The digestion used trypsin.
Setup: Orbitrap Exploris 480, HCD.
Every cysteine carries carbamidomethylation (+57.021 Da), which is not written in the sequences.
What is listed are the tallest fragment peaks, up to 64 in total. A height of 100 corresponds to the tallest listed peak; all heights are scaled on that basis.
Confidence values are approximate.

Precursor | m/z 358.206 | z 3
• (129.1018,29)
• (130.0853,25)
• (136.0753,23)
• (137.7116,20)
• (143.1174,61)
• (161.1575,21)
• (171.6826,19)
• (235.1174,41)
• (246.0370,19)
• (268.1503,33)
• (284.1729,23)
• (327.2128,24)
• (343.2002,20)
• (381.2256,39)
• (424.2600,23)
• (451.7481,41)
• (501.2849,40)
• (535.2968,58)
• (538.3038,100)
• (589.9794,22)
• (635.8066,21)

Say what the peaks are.
284.1729  y2 +HK
381.2256  y3 +P
535.2968  y5 +PG
268.1503  y5++
451.7481  y8++ +RPN
501.2849  y9++ +V
327.2128  b3 +AVR
424.2600  b4 +P
538.3038  b5 +N
129.1018  y1-H2O
130.0853  y1-NH3
143.1174  a2
235.1174  PH internal

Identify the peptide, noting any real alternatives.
{"AVRPNPGPHK": "99%"}

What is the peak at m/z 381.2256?
Peak at m/z 381.2256, assigned y3: the last 3 residues (PHK), charge 1+.

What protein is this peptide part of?
Small ribosomal subunit protein eS4 (rps-4, Q9N3X2), residues 27 to 36.